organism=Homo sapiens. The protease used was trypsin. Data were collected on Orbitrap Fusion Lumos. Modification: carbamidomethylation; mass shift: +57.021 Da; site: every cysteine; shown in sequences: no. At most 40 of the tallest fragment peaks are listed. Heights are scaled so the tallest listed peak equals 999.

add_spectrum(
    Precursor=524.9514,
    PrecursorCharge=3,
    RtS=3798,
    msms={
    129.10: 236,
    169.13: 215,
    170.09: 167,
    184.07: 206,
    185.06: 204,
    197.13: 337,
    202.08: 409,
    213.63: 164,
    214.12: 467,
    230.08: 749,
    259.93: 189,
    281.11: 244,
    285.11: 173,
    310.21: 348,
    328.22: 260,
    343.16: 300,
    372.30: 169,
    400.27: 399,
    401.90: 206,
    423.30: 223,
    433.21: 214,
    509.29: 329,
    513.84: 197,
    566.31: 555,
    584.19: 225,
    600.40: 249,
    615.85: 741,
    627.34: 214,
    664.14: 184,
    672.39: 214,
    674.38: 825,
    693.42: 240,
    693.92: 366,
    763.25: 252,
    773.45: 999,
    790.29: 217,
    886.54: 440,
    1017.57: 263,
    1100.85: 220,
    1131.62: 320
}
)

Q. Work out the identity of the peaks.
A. {"y6": 674.38, "y7": 773.45, "y8": 886.54, "y9": 1017.57, "y9^2": 509.29, "y10": 1131.62, "y10^2": 566.31, "y11^2": 615.85, "y12^2": 672.39, "b2": 230.08, "b3": 343.16, "y1-H2O": 129.10, "a2": 202.08, "internal VN": 214.12}

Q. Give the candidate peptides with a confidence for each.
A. NDIVNMLVGNKIDK - 0.99

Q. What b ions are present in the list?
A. b2 and b3.

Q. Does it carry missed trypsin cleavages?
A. Cleavage did not occur after K11; the total is 1.